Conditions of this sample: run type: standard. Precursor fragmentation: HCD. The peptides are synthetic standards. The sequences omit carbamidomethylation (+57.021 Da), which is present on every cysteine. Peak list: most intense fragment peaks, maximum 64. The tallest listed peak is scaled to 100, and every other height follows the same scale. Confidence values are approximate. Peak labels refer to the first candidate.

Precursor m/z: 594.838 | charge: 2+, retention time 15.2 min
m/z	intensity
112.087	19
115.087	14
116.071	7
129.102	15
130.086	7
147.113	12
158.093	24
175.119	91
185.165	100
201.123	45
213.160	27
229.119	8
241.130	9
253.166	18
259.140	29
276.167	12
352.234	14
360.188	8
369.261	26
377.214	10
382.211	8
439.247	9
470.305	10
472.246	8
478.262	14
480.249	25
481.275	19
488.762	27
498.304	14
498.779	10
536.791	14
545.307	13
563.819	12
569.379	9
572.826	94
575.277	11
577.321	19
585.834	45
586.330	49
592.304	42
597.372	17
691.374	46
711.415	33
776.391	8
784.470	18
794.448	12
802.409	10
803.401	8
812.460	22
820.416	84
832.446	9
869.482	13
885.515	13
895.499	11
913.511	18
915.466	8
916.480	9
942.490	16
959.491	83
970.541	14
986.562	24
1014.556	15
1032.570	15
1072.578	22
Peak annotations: [(175.12, "y1+ +R"), (276.17, "y2+ +T"), (377.21, "y3+ +T"), (478.26, "y4+ +T"), (592.30, "y5+ +N"), (691.37, "y6+ +V"), (820.42, "y7+ +E"), (488.76, "y8++ +R"), (545.31, "y9++ +I"), (213.16, "b2+ +VI"), (369.26, "b3+ +R"), (498.30, "b4+ +E"), (597.37, "b5+ +V"), (711.42, "b6+ +N"), (812.46, "b7+ +T"), (913.51, "b8+ +T"), (1014.56, "b9+ +T"), (158.09, "y1-NH3+"), (259.14, "y2-NH3+"), (360.19, "y3-NH3+"), (575.28, "y5-NH3+"), (802.41, "y7-H2O+"), (959.49, "y8-NH3+"), (480.25, "y8-NH3++"), (1072.58, "y9-NH3+"), (536.79, "y9-NH3++"), (352.23, "b3-NH3+"), (481.28, "b4-NH3+"), (794.45, "b7-H2O+"), (895.50, "b8-H2O+"), (498.78, "b9-H2O++"), (185.17, "a2+"), (470.31, "a4+"), (569.38, "a5+"), (784.47, "a7+"), (885.52, "a8+"), (986.56, "a9+"), (585.83, "p-H2O++"), (586.33, "p-NH3++"), (201.12, "internal EV-CO"), (229.12, "internal EV"), (112.09, "imm R-NH3")]
Plausible peptides:
  VIREVNTTTR (0.99)
Modifications: none
Explained intensity: 77%
Backbone bonds with an ion: 9 of 9
Residues whose order the peaks leave open: none